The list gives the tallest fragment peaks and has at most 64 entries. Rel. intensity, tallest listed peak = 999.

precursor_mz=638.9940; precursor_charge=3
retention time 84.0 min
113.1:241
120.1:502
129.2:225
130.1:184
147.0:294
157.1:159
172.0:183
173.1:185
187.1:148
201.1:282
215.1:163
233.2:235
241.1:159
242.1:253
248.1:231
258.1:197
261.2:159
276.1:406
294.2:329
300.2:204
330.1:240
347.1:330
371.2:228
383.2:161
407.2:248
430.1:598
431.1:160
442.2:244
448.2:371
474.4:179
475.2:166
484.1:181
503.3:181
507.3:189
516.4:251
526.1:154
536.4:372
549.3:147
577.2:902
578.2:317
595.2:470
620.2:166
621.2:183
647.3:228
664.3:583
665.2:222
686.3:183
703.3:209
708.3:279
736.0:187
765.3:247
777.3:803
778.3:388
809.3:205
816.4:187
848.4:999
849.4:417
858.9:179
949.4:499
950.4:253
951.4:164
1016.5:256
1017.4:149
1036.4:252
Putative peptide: (cam)-M(ox)AATFIGNSTAIQELFK (moderate)
Assigned peaks:
147.0  y1
294.2  y2
407.2  y3
536.4  y4
664.3  y5
777.3  y6
848.4  y7
949.4  y8
1036.4  y9
347.1  b3
448.2  b4
595.2  b5
708.3  b6
765.3  b7
484.1  b9 2+
647.3  y5-NH3
430.1  b4-H2O
577.2  b5-H2O
248.1  a2
276.1  b2 or y2-H2O
120.1  imm(F)
431.1  b4-H2O isotope
578.2  b5-H2O isotope
665.2  y5 isotope
778.3  y6 isotope
849.4  y7 isotope
950.4  y8 isotope

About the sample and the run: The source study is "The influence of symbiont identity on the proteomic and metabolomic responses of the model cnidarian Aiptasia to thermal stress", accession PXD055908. Organism of origin: Exaiptasia diaphana. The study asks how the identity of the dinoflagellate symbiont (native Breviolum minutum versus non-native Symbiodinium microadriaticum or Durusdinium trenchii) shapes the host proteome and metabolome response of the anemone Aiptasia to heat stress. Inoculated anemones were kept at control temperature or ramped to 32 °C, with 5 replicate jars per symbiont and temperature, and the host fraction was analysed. Sample details: material: host tissue fraction (symbionts removed). The proteins were cleaved with trypsin. Fragmentation was carried out by HCD, with Orbitrap Fusion Lumos as the instrument. Expect fragment mass errors of up to 0.5 m/z.